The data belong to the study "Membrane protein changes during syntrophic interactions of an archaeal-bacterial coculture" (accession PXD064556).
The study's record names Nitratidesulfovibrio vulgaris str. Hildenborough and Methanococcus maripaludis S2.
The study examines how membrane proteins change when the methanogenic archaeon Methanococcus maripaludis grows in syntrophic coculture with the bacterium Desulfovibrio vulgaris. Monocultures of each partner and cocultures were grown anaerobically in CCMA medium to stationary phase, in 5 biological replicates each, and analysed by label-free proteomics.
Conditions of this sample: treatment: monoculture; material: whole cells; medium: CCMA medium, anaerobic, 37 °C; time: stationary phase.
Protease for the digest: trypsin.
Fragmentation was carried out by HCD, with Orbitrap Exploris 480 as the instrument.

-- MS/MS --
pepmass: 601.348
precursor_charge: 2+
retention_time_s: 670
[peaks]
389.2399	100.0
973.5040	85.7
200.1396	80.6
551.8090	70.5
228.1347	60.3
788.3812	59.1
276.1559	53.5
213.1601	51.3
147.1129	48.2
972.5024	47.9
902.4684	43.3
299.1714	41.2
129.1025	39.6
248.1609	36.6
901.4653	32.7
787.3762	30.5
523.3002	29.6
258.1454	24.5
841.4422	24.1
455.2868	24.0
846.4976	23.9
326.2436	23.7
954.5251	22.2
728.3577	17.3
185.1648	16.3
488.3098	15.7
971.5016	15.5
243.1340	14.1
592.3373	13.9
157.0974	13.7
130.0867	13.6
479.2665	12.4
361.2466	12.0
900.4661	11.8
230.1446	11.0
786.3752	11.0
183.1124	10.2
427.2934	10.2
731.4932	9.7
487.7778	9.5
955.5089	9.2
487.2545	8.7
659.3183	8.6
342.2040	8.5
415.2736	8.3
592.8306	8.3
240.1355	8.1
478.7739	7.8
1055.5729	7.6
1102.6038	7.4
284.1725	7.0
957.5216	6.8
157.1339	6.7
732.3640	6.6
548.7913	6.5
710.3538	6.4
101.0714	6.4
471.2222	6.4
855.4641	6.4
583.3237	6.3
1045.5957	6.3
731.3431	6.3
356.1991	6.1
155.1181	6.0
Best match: VGAQDKEILTK
How sure: secure
PTMs: none; Molecular formula: C52H92N14O18; Calculated monoisotopic mass: 1200.6714 Da; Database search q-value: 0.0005; Precursor neutral mass: 1200.681 Da; Cleavage: one end was not made by the enzyme; Residues the ladder does not order: K6-E7
Fragment assignments: y1 = 147.1129 | y2 = 248.1609 | y3 = 361.2466 | y7 = 846.4976 | y8++ = 487.7778 | y9 = 1045.5957 | y9++ = 523.3002 | y10 = 1102.6038 | y10++ = 551.8090 | b2 = 157.0974 | b3 = 228.1347 | b5 = 471.2222 | b7 = 728.3577 | b8 = 841.4422 | b9 = 954.5251 | b10 = 1055.5729 | y1-NH3 = 130.0867 | y8-NH3 = 957.5216 | y8-H2O++ = 478.7739 | y8-NH3++ = 479.2665 | b7-H2O = 710.3538 | a2 = 129.1025 | a3 = 200.1396 | prec-H2O++ = 592.3373 | prec-NH3++ = 592.8306 | internal KE-H2O = 240.1355 | internal EI = 243.1340 | internal KE = 258.1454 | Q immonium = 101.0714